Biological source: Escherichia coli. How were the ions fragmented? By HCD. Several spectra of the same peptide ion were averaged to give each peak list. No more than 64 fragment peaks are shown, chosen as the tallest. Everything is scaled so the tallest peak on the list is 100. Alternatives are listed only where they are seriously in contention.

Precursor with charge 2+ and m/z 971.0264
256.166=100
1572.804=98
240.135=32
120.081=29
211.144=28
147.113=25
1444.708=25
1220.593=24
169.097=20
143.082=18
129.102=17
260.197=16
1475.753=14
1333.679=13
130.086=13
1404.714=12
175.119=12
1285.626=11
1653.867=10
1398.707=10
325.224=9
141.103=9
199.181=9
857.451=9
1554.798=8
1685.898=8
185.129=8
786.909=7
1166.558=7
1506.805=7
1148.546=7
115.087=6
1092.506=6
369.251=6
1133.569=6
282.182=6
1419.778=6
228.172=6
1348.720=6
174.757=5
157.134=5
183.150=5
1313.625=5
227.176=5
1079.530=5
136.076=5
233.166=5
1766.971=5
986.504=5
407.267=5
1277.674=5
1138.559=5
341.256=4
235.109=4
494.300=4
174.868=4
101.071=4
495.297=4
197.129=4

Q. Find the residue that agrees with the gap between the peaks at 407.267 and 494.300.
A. Gap 87.033: serine (S), residue mass 87.032.

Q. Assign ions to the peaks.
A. b3 = 256.17, y15 = 1572.80, int PAA = 240.14, imm F = 120.08, int LP = 211.14, y1 = 147.11, y11 = 1220.59, int PA = 169.10, b2 = 143.08, y1-H2O = 129.10, y2 = 260.20, y14 = 1475.75, y12 = 1333.68, y1-NH3 = 130.09, y13 = 1404.71, int PA-CO = 141.10, int IL-CO = 199.18, y15-H2O = 1554.80, y16 = 1685.90, int AI = 185.13, y15++ = 786.91, a2 = 115.09, b4 = 369.25, y10 = 1133.57, int LPA = 282.18, a3 = 228.17, int AI-CO = 157.13, int LP-CO = 183.15, int IL = 227.18, y9 = 986.50, y3 = 407.27, a4 = 341.26, int SF = 235.11, y4 = 494.30, imm Q = 101.07

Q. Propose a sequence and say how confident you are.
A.
#1 AAILPAAISFEQAAASFLK with a sodium ion in place of a proton (+21.982 Da); the site is not settled, 99%

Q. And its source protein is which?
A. Quinone oxidoreductase 1 (qorA, P28304), residues 106 to 124.